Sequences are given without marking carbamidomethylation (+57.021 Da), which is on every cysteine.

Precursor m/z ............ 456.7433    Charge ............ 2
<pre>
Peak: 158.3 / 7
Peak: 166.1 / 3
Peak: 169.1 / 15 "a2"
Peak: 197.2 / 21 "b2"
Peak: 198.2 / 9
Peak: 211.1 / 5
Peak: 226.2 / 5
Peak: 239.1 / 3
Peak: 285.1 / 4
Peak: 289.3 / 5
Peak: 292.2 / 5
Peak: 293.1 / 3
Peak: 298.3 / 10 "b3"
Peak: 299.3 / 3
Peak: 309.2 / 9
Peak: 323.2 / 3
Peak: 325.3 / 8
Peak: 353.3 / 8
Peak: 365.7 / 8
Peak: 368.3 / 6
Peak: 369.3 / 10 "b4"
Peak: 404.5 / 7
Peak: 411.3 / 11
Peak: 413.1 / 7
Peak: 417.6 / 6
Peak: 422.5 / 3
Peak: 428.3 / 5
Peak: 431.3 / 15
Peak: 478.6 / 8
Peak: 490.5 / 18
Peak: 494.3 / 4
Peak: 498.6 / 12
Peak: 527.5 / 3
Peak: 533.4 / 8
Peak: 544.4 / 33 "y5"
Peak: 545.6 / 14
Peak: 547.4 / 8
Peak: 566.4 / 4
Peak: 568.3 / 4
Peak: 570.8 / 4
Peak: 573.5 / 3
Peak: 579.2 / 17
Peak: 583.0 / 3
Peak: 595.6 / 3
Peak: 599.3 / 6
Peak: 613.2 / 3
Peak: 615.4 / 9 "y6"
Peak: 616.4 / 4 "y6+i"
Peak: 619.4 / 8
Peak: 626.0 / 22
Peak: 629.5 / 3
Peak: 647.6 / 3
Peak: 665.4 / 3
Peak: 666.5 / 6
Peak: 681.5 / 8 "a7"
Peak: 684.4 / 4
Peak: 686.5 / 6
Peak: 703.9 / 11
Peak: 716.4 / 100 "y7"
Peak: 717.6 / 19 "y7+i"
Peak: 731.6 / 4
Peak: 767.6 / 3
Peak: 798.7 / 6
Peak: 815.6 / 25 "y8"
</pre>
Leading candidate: PVTAPENGK
Confidence in the match: confident
Lower-ranked matches: none
Monoisotopic mass: 911.4712 Da; Precursor mass error: +0.9 ppm; Share of listed intensity explained: 42%; Backbone bonds with an ion: 4 of 8; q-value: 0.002; From protein: Complement factor H (CFH, P08603); Organism: Homo sapiens; Measured neutral mass: 911.472 Da; Specificity: one end was not made by the enzyme

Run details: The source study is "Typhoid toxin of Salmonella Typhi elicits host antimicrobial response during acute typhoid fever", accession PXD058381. The origin of the sample is Homo sapiens. Plasma proteomics of human participants challenged with wild-type toxigenic or toxin-negative Salmonella Typhi, compared with uninfected baseline samples. The study asks which host proteins are released in response to typhoid toxin during bacteraemia. Sample conditions: material: blood plasma, immunodepleted of 14 abundant proteins. The protease used was trypsin. The spectra come from LTQ Orbitrap Elite, and fragmentation was by CID. The fragment scans are low resolution (about ±0.5 m/z).